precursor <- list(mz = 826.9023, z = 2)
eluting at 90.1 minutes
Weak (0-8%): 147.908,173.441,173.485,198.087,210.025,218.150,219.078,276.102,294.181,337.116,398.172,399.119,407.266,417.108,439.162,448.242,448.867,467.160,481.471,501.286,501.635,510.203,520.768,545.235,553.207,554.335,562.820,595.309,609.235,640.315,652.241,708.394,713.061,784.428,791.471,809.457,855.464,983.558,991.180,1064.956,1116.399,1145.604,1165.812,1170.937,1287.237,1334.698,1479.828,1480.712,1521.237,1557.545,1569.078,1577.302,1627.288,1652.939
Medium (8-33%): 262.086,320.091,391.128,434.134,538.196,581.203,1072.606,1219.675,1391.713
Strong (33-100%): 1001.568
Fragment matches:
m/z 218.150: y2 +AK
m/z 448.242: y4 +TE
m/z 595.309: y5 +F
m/z 708.394: y6 +I
m/z 1001.568: y9 +PPV
m/z 501.286: y9^2
m/z 1072.606: y10 +A
m/z 1219.675: y11 +F
m/z 1334.698: y12 +D
m/z 1391.713: y13 +G
m/z 262.086: b2 +(+43.01)-AM(+15.99)
m/z 434.134: b4 +GD
m/z 581.203: b5 +F
m/z 652.241: b6 +A
m/z 983.558: y9-H2O
m/z 198.087: b2-CH4SO
m/z 553.207: a5
m/z 294.181: PPV internal
m/z 320.091: M(+15.99)GD internal
m/z 407.266: PPVI internal
m/z 467.160: M(+15.99)GDF internal
m/z 554.335: PPVIF internal
Proposed sequence: (+43.01)-AM(+15.99)GDFAPPVIFTEAK - 85%
Mods: carbamylation on the N-terminus and oxidation on M2
Molecular formula: C75H113N17O23S
Theoretical neutral mass: 1651.7916 Da
Mass error: -0.9 ppm
Share of listed intensity explained: 70%
Protein match: Pyruvic-ferredoxin oxidoreductase, alpha subunit (porA, A0A916P4A3)
Location: 206-220

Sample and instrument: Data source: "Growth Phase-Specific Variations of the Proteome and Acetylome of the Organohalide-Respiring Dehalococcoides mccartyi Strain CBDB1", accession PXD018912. Organism(s): Dehalococcoides mccartyi CBDB1. The study examines how the proteome and the lysine acetylome of the organohalide-respiring bacterium Dehalococcoides mccartyi strain CBDB1 change across growth phases when it grows on 1,2,3-trichlorobenzene. Triplicate cultures were harvested in exponential and stationary phase. A second experiment also covered the inoculum and a control culture without electron acceptor, alongside transcript quantification of reductive dehalogenase genes. Recorded for this sample: strain: CBDB1; material: cells; medium: carbonate-buffered synthetic medium with acetate, hydrogen and 1,2,3-trichlorobenzene. Digest: trypsin.